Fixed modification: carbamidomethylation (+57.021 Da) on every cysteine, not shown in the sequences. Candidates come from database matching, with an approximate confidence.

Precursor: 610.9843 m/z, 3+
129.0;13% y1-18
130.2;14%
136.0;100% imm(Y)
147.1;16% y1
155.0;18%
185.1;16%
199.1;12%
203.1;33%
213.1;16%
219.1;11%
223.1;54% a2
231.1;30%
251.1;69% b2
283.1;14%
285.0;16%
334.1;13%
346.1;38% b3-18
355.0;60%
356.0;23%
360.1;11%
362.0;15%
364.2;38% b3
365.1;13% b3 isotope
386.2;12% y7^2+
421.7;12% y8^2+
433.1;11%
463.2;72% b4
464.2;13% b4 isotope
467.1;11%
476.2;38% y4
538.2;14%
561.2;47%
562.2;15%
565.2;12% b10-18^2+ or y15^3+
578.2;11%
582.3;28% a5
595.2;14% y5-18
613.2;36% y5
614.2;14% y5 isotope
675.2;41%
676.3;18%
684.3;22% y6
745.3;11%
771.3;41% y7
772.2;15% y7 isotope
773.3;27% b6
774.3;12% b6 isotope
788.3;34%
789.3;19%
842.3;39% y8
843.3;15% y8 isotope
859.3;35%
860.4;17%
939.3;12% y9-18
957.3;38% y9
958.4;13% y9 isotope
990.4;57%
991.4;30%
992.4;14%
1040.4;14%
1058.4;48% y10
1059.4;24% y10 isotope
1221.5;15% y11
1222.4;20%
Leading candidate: HLIVFYTDASAHSLEK, confident, 99%
Modified residues: none
Share of listed intensity explained: 56%
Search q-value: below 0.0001
Protein: VWFA domain-containing protein (Tery_3508, Q10YS6)
Species: Trichodesmium erythraeum
Order not fixed by the main ion series: H1-L2, S13-E15

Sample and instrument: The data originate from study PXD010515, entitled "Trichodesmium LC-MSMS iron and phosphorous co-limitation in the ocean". In terms of species, the sample is from Trichodesmium erythraeum IMS101. The sample: strain: IMS101. For digestion, trypsin was used. Instrument = Orbitrap Fusion. Fragment masses are of low resolution, good to about 0.5 m/z.